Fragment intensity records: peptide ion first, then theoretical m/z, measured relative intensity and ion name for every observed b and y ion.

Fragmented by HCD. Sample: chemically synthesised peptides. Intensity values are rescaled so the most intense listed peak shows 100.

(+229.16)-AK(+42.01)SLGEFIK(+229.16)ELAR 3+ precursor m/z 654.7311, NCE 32
[175.119 86] <y1>
[246.156 9] <y2>
[301.207 21] <b1>
[359.240 59] <y3>
[364.729 6] <b5²⁺>
[423.274 4] <y5²⁺>
[429.250 9] <b6²⁺>
[471.313 24] <b2>
[479.816 8] <y6²⁺>
[488.283 7] <y4>
[502.784 10] <b7²⁺>
[553.350 95] <y7²⁺>
[558.345 22] <b3>
[559.326 6] <b8²⁺>
[617.871 6] <y8²⁺>
[646.382 25] <y9²⁺>
[671.429 27] <b4>
[702.924 12] <y10²⁺>
[728.450 15] <b5>
[737.955 35] <b9²⁺>
[746.440 40] <y11²⁺>
[802.477 100] <b10²⁺>
[831.493 40] <y12²⁺>
[845.541 11] <y5>
[857.493 50] <b6>
[859.019 42] <b11²⁺>
[894.537 93] <b12²⁺>
[1004.561 12] <b7>
[1117.646 5] <b8>

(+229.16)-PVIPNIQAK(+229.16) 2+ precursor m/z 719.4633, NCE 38
[327.223 3] <b1>
[376.276 25] <y1>
[426.291 100] <b2>
[447.313 23] <y2>
[450.279 2] <y6²⁺>
[539.375 79] <b3>
[575.371 18] <y3>
[688.456 9] <y4>
[750.471 8] <b5>
[802.498 5] <y5>
[863.555 5] <b6>
[899.551 91] <y6>
[991.614 4] <b7>
[1012.635 10] <y7>
[1062.651 2] <b8>
[1111.704 2] <y8>

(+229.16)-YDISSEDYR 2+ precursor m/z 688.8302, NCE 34
[175.119 8] <y1>
[338.182 100] <y2>
[393.234 5] <b1>
[453.209 4] <y3>
[508.260 19] <b2>
[621.345 8] <b3>
[708.377 5] <b4>
[756.316 2] <y6>
[795.409 3] <b5>
[869.400 8] <y7>
[924.451 4] <b6>
[984.427 3] <y8>
[1039.478 49] <b7>
[1202.542 2] <b8>

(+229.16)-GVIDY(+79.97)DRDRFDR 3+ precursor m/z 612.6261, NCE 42
[175.119 100] <y1>
[287.192 16] <b1>
[290.146 6] <y2>
[297.161 8] <y4²⁺>
[354.675 4] <y5²⁺>
[386.260 34] <b2>
[432.725 2] <y6²⁺>
[437.214 10] <y3>
[499.344 16] <b3>
[564.768 7] <b7²⁺>
[611.754 2] <y8²⁺>
[614.371 48] <b4>
[622.281 8] <b8²⁺>
[773.866 7] <b10²⁺>
[831.380 5] <b11²⁺>
[857.401 3] <b5>
[972.428 7] <b6>

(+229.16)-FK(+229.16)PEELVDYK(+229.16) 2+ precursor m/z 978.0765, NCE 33
[376.276 18] <y1>
[377.239 11] <b1>
[539.339 100] <y2>
[545.321 2] <b5²⁺>
[601.863 2] <b6²⁺>
[651.397 1] <b7²⁺>
[654.366 15] <y3>
[708.911 14] <b8²⁺>
[734.497 49] <b2>
[753.434 6] <y4>
[789.961 16] <y9²⁺>
[866.518 7] <y5>
[960.592 7] <b4>
[995.561 4] <y6>
[1089.635 8] <b5>
[1202.719 7] <b6>
[1221.656 30] <y8>
[1301.787 8] <b7>
[1416.814 42] <b8>
[1578.914 3] <y9>
[1579.877 3] <b9>

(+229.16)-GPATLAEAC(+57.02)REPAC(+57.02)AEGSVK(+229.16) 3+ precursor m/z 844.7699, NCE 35
[287.192 45] <b1>
[376.276 100] <y1>
[455.282 14] <b3>
[475.344 16] <y2>
[556.329 26] <b4>
[562.376 9] <y3>
[574.303 17] <y9²⁺>
[619.398 47] <y4>
[628.835 19] <b10²⁺>
[669.413 22] <b5>
[693.356 30] <b11²⁺>
[716.874 7] <y11²⁺>
[740.450 24] <b6>
[741.882 8] <b12²⁺>
[748.440 27] <y5>
[777.401 5] <b13²⁺>
[796.890 7] <y12²⁺>
[819.477 23] <y6>
[832.408 36] <y13²⁺>
[857.416 9] <b14²⁺>
[869.493 43] <b7>
[896.930 11] <y14²⁺>
[932.448 18] <y15²⁺>
[940.530 23] <b8>
[957.456 24] <b16²⁺>
[979.508 20] <y7>
[988.990 22] <y16²⁺>
[1029.483 27] <b18²⁺>
[1039.514 16] <y17²⁺>
[1050.545 13] <y8>
[1075.033 6] <y18²⁺>
[1079.017 15] <b19²⁺>
[1100.561 13] <b9>
[1123.559 42] <y19²⁺>
[1147.598 61] <y9>
[1256.662 16] <b10>
[1276.641 15] <y10>

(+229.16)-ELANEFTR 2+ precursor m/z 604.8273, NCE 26
[175.119 56] <y1>
[276.167 7] <y2>
[359.213 38] <b1>
[423.235 49] <y3>
[472.297 25] <b2>
[543.334 20] <b3>
[552.278 5] <y4>
[657.377 29] <b4>
[666.321 7] <y5>
[737.358 22] <y6>
[786.419 100] <b5>
[850.442 41] <y7>
[933.488 44] <b6>
[1034.536 31] <b7>

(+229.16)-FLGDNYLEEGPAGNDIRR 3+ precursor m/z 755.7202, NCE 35
[175.119 42] <y1>
[222.656 41] <y3²⁺>
[280.169 3] <y4²⁺>
[331.220 3] <y2>
[365.701 3] <y6²⁺>
[377.239 23] <b1>
[401.220 3] <y7²⁺>
[444.304 16] <y3>
[449.746 16] <y8²⁺>
[478.257 50] <y9²⁺>
[490.323 20] <b2>
[542.778 15] <y10²⁺>
[547.344 11] <b3>
[559.331 2] <y4>
[607.300 3] <y11²⁺>
[662.371 58] <b4>
[663.842 3] <y12²⁺>
[730.395 5] <y6>
[745.373 4] <y13²⁺>
[776.414 100] <b5>
[801.433 3] <y7>
[802.395 21] <y14²⁺>
[888.419 8] <y16²⁺>
[898.485 7] <y8>
[939.477 79] <b6>
[944.961 10] <y17²⁺>
[955.507 13] <y9>
[1046.021 9] <b17²⁺>
[1052.561 19] <b7>
[1084.549 4] <y10>
[1181.604 16] <b8>
[1213.592 6] <y11>
[1310.647 14] <b9>
[1326.676 2] <y12>
[1367.668 7] <b10>
[1821.849 3] <b15>

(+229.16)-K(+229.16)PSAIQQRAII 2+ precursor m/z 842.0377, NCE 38
[472.324 1] <y4>
[478.321 2] <b5²⁺>
[542.350 3] <b6²⁺>
[587.428 21] <b1>
[606.379 3] <b7²⁺>
[684.430 6] <b8²⁺>
[719.948 2] <b9²⁺>
[776.490 2] <b10²⁺>
[842.550 100] <b4>
[955.634 2] <b5>
[1083.693 1] <b6>
[1096.647 17] <y10>

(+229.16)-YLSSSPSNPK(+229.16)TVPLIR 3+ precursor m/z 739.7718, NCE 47
[175.119 88] <y1>
[288.203 10] <y2>
[393.234 100] <b1>
[401.287 2] <y3>
[498.340 43] <y4>
[506.318 42] <b2>
[528.361 8] <y7²⁺>
[576.887 14] <y8²⁺>
[593.350 34] <b3>
[597.408 12] <y5>
[680.382 27] <b4>
[698.456 13] <y6>
[725.951 5] <y11²⁺>
[760.430 6] <b10²⁺>
[767.414 32] <b5>
[769.467 3] <y12²⁺>
[810.953 3] <b11²⁺>
[951.498 5] <b7>
[1065.541 6] <b8>
[1152.767 6] <y8>
[1450.894 3] <y11>

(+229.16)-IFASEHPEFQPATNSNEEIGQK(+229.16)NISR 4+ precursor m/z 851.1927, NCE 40
[175.119 22] <y1>
[262.151 7] <y2>
[343.254 21] <b1>
[457.750 29] <b6²⁺>
[487.801 3] <y6²⁺>
[489.278 6] <y4>
[490.323 17] <b2>
[506.277 6] <b7²⁺>
[516.312 5] <y7²⁺>
[561.360 21] <b3>
[570.798 29] <b8²⁺>
[572.854 8] <y8²⁺>
[637.375 7] <y9²⁺>
[644.332 8] <b9²⁺>
[648.392 29] <b4>
[701.896 3] <y10²⁺>
[708.361 9] <b10²⁺>
[758.918 4] <y11²⁺>
[777.434 100] <b5>
[802.434 5] <y12²⁺>
[846.536 5] <y5>
[859.455 6] <y13²⁺>
[909.979 10] <y14²⁺>
[914.493 39] <b6>
[945.498 9] <y15²⁺>
[994.024 44] <y16²⁺>
[1031.616 15] <y7>
[1144.700 9] <y8>
[1273.743 6] <y9>
[1402.785 5] <y10>
[1516.828 4] <y11>